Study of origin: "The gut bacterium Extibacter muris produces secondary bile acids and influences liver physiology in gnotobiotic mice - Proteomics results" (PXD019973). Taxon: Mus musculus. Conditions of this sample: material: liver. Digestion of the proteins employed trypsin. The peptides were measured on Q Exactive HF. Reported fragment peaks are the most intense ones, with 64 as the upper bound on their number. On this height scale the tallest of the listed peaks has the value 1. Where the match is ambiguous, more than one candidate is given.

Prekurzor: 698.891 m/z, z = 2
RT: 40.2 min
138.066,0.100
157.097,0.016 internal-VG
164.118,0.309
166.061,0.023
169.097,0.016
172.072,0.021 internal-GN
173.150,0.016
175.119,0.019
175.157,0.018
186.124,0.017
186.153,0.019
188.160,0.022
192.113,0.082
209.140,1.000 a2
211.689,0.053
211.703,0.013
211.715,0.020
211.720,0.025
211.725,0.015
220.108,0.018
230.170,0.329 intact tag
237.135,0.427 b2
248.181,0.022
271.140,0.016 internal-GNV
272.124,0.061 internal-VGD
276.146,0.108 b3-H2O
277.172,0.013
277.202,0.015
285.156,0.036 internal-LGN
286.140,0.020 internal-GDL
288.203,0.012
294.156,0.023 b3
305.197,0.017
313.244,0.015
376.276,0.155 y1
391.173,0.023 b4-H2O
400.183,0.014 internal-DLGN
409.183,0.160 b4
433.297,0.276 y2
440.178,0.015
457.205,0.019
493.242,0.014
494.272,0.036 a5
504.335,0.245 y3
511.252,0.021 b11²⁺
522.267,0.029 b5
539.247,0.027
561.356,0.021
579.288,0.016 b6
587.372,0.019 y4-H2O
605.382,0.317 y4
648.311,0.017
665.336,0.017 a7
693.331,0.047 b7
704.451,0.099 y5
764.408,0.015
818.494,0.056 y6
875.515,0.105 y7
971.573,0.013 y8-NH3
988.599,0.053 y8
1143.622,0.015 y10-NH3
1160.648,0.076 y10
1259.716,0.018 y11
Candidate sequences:
  HVGDLGNVTAGK[+229.1629] (confident, 99%)
Share of listed intensity explained: 79%; Bond coverage: 11 of 11; Protein match: Superoxide dismutase [Cu-Zn] (Sod1, P08228); Position in protein: 81-92; Precursor neutral mass: 1395.767 Da